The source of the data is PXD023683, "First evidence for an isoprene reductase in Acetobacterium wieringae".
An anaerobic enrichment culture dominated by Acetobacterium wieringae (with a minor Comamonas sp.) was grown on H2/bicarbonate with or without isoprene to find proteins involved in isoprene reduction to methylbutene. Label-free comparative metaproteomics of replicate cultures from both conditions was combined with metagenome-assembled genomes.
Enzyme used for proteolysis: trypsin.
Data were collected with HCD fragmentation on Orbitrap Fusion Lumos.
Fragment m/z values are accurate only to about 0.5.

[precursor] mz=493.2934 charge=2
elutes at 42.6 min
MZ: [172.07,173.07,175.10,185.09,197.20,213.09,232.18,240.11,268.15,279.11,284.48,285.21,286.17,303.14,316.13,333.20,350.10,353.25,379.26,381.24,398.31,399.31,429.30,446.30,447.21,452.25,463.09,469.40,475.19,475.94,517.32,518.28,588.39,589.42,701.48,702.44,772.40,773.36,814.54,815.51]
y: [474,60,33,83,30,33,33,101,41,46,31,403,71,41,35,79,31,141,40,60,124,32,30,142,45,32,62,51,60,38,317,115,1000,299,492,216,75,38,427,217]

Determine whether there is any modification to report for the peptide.
Yes, carbamylation on the N-terminus.

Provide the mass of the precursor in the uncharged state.
Computed: 984.572 Da. Method: (m/z − 1.00728) × 2.

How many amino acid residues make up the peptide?
The peptide is 9 residues long.

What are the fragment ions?
  175.10 y(1) +R
  232.18 y(2) +G
  333.20 y(3) +T
  446.30 y(4) +I
  517.32 y(5) +A
  588.39 y(6) +A
  701.48 y(7) +I
  814.54 y(8) +L
  172.07 b(1) +(+43.01)-Q
  285.21 b(2) +L
  398.31 b(3) +I
  469.40 b(4) +A
  316.13 y(3)-NH3
  429.30 y(4)-NH3
  268.15 b(2)-NH3
  381.24 b(3)-NH3
  452.25 b(4)-NH3
  399.31 b(3) iso1
  447.21 y(4) iso1
  518.28 y(5) iso1
  589.42 y(6) iso1
  702.44 y(7) iso1
  815.51 y(8) iso1

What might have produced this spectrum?
(+43.01)-QLIAAITGR
ID confidence: 85%
Next best: none found

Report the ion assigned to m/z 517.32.
m/z 517.32: y(5), the last 5 residues (AITGR), charge 1+.